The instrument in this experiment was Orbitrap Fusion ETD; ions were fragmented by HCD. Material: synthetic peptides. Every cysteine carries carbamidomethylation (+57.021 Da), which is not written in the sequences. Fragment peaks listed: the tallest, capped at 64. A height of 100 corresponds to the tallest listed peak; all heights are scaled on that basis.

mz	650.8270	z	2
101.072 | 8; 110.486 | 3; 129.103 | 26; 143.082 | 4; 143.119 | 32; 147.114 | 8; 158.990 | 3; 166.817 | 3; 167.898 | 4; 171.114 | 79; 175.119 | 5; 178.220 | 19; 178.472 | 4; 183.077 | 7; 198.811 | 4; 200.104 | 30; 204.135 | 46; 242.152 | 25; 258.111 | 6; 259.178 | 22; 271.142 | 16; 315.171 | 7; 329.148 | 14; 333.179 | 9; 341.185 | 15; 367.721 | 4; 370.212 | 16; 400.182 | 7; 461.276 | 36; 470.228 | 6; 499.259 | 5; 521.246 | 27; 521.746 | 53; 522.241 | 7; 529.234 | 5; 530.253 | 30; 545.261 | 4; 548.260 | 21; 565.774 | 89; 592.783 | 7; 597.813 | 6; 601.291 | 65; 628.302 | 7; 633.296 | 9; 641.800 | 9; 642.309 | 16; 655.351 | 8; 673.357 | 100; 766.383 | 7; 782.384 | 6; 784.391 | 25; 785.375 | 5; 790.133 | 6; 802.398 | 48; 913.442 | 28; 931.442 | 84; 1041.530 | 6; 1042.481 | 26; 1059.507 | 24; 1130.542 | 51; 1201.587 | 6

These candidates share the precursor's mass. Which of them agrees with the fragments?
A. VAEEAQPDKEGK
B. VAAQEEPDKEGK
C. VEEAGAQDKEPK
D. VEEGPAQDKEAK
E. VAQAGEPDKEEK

Answer: B

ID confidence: 99%
Fragment matches:
673.357	y6
565.774	y10(2+)
931.442	y8
171.114	b2
601.291	y11(2+)
521.746	y9-17(2+)
1130.542	y10
802.398	y7
204.135	y2
461.276	y4
143.119	a2
530.253	y9(2+)
200.104	internal AQ
913.442	y8-18
521.246	y9-18(2+)
129.103	y1-18
1042.481	y9-17
242.152	b3
784.391	y7-18
1059.507	y9
370.212	b4
642.309	parent-17(2+)
271.142	internal AAQ
341.185	internal PDK
329.148	internal AQE
333.179	y3
147.114	y1
655.351	y6-18
101.072	imm Q
400.182	internal AAQE
628.302	b6
592.783	y11-17(2+)
315.171	y3-18
522.241	y9-17(2+) iso1
258.111	internal QE
1201.587	y11
470.228	internal EPDK
499.259	b5
785.375	y7-17
143.082	internal AA